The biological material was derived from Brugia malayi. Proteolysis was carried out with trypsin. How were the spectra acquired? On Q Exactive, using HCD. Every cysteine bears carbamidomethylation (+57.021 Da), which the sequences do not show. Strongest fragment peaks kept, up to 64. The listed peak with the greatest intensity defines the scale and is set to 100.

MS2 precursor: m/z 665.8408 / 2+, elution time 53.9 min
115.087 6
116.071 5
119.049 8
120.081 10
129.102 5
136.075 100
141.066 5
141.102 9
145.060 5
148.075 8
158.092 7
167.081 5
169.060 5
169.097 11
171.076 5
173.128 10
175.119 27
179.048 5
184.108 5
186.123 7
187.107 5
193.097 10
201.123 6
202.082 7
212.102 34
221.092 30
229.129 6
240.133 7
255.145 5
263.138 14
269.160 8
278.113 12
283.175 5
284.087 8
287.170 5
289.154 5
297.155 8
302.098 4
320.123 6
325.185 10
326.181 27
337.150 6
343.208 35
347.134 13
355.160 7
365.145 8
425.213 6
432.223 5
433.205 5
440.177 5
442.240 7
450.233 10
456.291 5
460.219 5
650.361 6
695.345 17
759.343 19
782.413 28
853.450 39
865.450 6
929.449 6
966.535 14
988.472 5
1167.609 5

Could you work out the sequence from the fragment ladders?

From precursor m/z 665.8408 and charge 2+, the neutral mass comes to 1329.667 Da.

Take water plus a proton (19.018) as the start and read the y series from the C-terminus:
y1 175.119: +156.101 = R
y3 343.208: +168.089 = a gap that fits A + P (order open)
y4 456.291: +113.083 = L/I
y ion 782.413: +326.122 = possibly Y + Y
y ion 853.450: +71.037 = A
y ion 966.535: +113.085 = L/I
y ion 1167.609: +201.074 = a gap that fits N + S (order open)
Intact peptide (MH+) less the final y ion: 163.07 = Y

b ladder, starting at 1.007 for a proton, read from the N-terminus:
b2 221.092: +220.085 = a gap that fits G + Y (order open)
b3 278.113: +57.021 = G
b4 365.145: +87.032 = S
b ion 988.472: +623.327 = unidentified residues
From the end of the b ladder to the whole peptide (MH+, less water): 324.19 = unidentified residues

Across the two ladders, b 221.092 to the complement of y 1167.609: 57.02 = G

Combined: YGGSLA{326.122}L{168.089}R. These steps give only the mass of each gap. Each L may be isoleucine.

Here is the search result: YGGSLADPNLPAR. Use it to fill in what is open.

The gap of 326.122 is DPN, calculated 326.123.
The gap of 168.089 is PA, calculated 168.090.
The whole peptide comes to 1329.668 Da, against 1329.667 measured.

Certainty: secure, 99%
What each peak is: immonium Y = 136.075; y8 = 853.450; y3 = 343.208; int(PN) = 212.102; b2 = 221.092; y7 = 782.413; y3-NH3 = 326.181; y1 = 175.119; y9 = 966.535; b4-H2O = 347.134; b3 = 278.113; int(PA) = 169.097; int(SL-CO) = 173.128; a2 = 193.097; int(PNL) = 325.185; int(PA-CO) = 141.102; b4 = 365.145; int(GGS) = 202.082; y1-NH3 = 158.092; y6-NH3 = 650.361; int(SL) = 201.123; a4 = 337.150; y2-NH3 = 229.129; y4 = 456.291; y12 = 1167.609; b5-H2O = 460.219; int(PN-CO) = 184.108; int(GS) = 145.060; b10 = 988.472